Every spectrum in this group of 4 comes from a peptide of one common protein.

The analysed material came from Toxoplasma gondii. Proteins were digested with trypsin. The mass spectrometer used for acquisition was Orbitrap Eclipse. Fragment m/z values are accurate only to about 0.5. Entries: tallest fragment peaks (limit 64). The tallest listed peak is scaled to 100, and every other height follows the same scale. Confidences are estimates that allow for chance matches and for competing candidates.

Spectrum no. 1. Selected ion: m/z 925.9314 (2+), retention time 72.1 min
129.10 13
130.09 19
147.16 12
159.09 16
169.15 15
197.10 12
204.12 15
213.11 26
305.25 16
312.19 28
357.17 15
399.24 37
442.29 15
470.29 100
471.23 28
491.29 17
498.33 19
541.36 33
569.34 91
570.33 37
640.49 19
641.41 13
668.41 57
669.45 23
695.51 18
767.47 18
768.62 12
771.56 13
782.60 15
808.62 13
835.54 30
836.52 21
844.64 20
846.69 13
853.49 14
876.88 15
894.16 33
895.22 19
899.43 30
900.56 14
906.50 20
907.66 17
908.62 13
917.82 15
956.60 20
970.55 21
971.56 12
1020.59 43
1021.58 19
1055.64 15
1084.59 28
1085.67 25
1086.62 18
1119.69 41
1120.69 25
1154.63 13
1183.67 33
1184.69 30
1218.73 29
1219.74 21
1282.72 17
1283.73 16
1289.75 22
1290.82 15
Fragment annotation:
- 470.29: a4
- 569.34: b5
- 668.41: b6
- 570.33: b5 iso1
- 1183.67: y11
- 541.36: a5
- 899.43: y8
- 1184.69: y11 iso1
- 312.19: b3
- 1084.59: y10
- 669.45: b6 iso1
- 970.55: y9
- 498.33: b4
- 640.49: a6
- 695.51: y6
- 767.47: b7
- 1282.72: y12
- 491.29: y4
- 1283.73: y12 iso1
- 159.09: immonium W
- 305.25: y3
- 204.12: y2
- 169.15: a2
- 900.56: y8 iso1
- 853.49: a8
- 129.10: y1-H2O
- 971.56: y9 iso1
- 197.10: b2
- 147.16: y1
Rank 1: VPDWAVVNAGM[Oxidation]GM[Oxidation]WTGK
Est. probability: 0.99
Alternative assignments: none

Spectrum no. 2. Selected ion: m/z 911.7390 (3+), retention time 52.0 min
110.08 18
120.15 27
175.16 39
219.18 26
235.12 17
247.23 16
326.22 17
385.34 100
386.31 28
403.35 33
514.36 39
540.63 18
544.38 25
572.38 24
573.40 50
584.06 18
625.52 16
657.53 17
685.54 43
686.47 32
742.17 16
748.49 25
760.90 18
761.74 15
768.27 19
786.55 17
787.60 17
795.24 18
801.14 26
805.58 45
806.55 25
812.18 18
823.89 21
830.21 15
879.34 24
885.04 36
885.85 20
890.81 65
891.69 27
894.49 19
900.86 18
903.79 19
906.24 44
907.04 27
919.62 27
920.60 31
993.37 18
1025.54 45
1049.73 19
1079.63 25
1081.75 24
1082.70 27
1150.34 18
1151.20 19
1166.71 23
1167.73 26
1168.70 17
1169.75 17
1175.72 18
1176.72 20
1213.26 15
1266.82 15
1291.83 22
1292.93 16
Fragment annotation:
- 385.34: y3
- 805.58: y7
- 685.54: b6
- 514.36: y4
- 175.16: y1
- 403.35: y7²⁺
- 386.31: y3 iso1
- 120.15: immonium F
- 919.62: y8
- 219.18: a2
- 748.49: y6
- 806.55: y7 iso1
- 1079.63: y9
- 544.38: a5
- 1081.75: y18²⁺
- 572.38: b5
- 1166.71: y10
- 1291.83: b11
- 1176.72: b10
- 1150.34: y19²⁺
- 993.37: b17²⁺
- 584.06: y10²⁺
- 110.08: immonium H
- 900.86: y15²⁺
- 786.55: b7
- 657.53: y11²⁺
- 1292.93: b11 iso1
- 247.23: b2
Rank 1: VFSTHLTFNEDEM[Oxidation]SC[Carbamidomethyl]NGPHEPIR
Est. probability: 0.99
Alternative assignments: none

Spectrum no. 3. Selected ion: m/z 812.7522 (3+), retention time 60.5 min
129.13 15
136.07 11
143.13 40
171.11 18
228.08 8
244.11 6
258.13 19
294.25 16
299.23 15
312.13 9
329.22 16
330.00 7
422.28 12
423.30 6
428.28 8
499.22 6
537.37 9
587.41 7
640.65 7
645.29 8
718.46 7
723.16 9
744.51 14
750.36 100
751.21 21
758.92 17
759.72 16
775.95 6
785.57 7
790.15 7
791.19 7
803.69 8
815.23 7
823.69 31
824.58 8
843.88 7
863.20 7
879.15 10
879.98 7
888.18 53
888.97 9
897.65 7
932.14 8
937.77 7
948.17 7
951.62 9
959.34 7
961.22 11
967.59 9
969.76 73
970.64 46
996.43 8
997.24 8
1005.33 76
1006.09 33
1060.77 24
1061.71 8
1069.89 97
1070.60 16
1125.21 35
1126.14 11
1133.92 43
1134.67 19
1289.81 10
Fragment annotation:
- 1069.89: y18²⁺
- 1005.33: y17²⁺
- 969.76: y16²⁺
- 888.18: y15²⁺
- 1133.92: y19²⁺
- 143.13: a2
- 823.69: y14²⁺
- 1060.77: y18-H2O²⁺
- 171.11: b2
- 758.92: y13²⁺
- 294.25: y2
- 129.13: y1-H2O
- 299.23: b3
- 422.28: y3
- 136.07: immonium Y
- 879.15: y15-H2O²⁺
- 1289.81: y11
- 537.37: y4
- 951.62: y8
- 645.29: y11²⁺ or b6-NH3
- 428.28: b4
- 843.88: b15²⁺
- 791.19: b7
- 499.22: b5
Rank 1: AVQEAYEEARPLQEATIDKFK
Est. probability: 0.99
Alternative assignments: none

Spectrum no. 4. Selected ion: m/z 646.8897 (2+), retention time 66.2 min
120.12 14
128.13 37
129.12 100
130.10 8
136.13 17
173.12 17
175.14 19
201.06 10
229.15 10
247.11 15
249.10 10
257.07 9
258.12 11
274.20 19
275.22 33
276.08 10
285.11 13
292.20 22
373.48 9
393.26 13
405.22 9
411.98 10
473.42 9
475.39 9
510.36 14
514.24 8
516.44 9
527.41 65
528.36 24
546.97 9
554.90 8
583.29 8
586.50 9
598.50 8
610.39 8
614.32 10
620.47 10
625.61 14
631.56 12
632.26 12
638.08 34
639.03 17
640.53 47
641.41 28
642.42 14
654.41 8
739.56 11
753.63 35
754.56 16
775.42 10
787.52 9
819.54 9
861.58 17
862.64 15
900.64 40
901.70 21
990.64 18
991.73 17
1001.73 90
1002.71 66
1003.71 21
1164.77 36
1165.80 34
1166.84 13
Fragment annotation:
- 1001.73: y9
- 1002.71: y9 iso1
- 527.41: y5
- 640.53: y6
- 900.64: y8
- 1164.77: y10
- 753.63: y7
- 638.08: p-H2O²⁺
- 275.22: b2-NH3
- 528.36: y5 iso1
- 292.20: b2
- 901.70: y8 iso1
- 175.14: y1
- 274.20: b2-H2O or y2
- 136.13: immonium Y
- 754.56: y7 iso1
- 120.12: immonium F
- 510.36: y5-NH3 or b9²⁺
- 393.26: b3
- 373.48: y3
Rank 1: KYTFLLPGVVR
Est. probability: 0.99
Alternative assignments: none

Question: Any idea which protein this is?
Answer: Rhoptry neck protein RON5 (RON5, S8ERS3).